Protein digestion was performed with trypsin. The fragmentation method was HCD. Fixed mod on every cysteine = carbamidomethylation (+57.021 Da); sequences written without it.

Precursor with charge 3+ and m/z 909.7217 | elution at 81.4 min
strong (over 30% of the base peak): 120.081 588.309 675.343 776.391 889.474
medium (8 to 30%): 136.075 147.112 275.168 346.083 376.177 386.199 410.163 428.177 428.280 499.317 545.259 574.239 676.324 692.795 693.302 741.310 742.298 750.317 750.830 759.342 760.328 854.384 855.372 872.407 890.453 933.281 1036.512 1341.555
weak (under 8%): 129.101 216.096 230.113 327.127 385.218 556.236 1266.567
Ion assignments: y1 = 147.112; y2 = 275.168; y5 = 588.309; y6 = 675.343; y7 = 776.391; y8 = 889.474; b5 = 574.239; b7 = 759.342; b8 = 872.407; y1-H2O = 129.101; y3-H2O = 385.218; y3-NH3 = 386.199; b3-H2O = 327.127; b4-H2O = 428.177; b5-H2O = 556.236; b7-H2O = 741.310; b7-NH3 = 742.298; b8-H2O = 854.384; b8-NH3 = 855.372; internal TN = 216.096; internal TQ = 230.113; imm(F) = 120.081
Likeliest peptide: ETNTQGQLDDDEDDDFLTSGQQQK
How sure: 0.90
Modifications: none; Chemical formula: C109H167N31O51; Theoretical neutral mass: 2726.1427 Da; Mass error: +0.2 ppm; Bonds covered: 9 of 23; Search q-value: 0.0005